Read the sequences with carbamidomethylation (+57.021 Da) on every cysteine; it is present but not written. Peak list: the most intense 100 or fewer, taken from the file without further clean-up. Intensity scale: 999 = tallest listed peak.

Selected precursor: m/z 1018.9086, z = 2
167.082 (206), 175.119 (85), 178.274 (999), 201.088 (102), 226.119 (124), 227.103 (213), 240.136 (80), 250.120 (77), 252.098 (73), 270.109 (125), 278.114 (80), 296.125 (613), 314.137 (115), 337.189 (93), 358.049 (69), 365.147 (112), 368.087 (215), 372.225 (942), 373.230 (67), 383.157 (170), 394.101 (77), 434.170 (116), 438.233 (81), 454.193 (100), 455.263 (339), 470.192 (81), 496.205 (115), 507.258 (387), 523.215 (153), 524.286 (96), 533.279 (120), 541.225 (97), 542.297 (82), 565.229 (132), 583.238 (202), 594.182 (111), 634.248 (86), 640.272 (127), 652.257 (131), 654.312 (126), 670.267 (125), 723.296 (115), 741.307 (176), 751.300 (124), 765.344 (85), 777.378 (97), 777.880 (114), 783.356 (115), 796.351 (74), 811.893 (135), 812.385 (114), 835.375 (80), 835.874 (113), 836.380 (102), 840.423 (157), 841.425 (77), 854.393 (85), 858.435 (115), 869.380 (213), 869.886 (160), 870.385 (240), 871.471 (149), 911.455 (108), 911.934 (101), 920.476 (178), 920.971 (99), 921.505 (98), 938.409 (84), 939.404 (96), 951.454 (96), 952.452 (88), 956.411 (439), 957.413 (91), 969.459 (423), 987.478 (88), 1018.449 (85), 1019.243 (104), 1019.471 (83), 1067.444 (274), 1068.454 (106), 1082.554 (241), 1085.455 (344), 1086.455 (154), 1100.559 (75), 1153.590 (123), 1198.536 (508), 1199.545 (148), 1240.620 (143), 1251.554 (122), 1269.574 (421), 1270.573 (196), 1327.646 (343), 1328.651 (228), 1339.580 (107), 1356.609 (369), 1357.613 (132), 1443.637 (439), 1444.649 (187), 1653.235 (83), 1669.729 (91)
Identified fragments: 201.088 (b2), 226.119 (int PQ), 227.103 (int PE), 270.109 (b3-H3PO4), 296.125 (int PES-H2O), 314.137 (int PES), 368.087 (b3), 372.225 (y3), 373.230 (y3 isotope), 394.101 (int ES[Phospho]P), 455.263 (y4-H3PO4), 496.205 (b5-H3PO4), 542.297 (y5-H3PO4), 583.238 (b6-H3PO4), 594.182 (b5), 640.272 (y5), 670.267 (b7-H3PO4), 741.307 (b8-H3PO4), 751.300 (y6-NH3), 835.375 (y15++), 835.874 (y15++ isotope), 836.380 (y15++ 2nd isotope), 854.393 (b9-H3PO4), 858.435 (y8-H3PO4), 869.380 (y7), 938.409 (y8-H2O), 939.404 (y8-H2O isotope), 956.411 (y8), 957.413 (y8 isotope), 987.478 (y9-H3PO4), 1067.444 (y9-H2O), 1068.454 (y9-H2O isotope), 1085.455 (y9), 1086.455 (y9 isotope), 1100.559 (y10-H3PO4), 1198.536 (y10), 1199.545 (y10 isotope), 1251.554 (y11-H2O), 1269.574 (y11), 1270.573 (y11 isotope), 1339.580 (y12-NH3), 1356.609 (y12), 1357.613 (y12 isotope), 1443.637 (y13), 1444.649 (y13 isotope), 1669.729 (y15)
Sequence: AES[Phospho]PESSAIESTQST[Phospho]PQK
Probability correct: 0.90
Close rivals: AES[Phospho]PESSAIESTQS[Phospho]TPQK (0.05)
Modified residues: phosphorylation on S3 and phosphorylation on T15
Elemental formula: C76H127N21O40P2
Theoretical neutral mass: 2035.8024 Da
Mass error: +0.1 ppm
Matched intensity: 53%

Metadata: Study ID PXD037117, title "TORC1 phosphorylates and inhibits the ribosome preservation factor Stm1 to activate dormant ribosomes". The study's record names Saccharomyces cerevisiae and Homo sapiens. Recorded for this sample: extract: phosphopeptides (Fe(III)-IMAC enrichment). Source instrument: Orbitrap Fusion Lumos.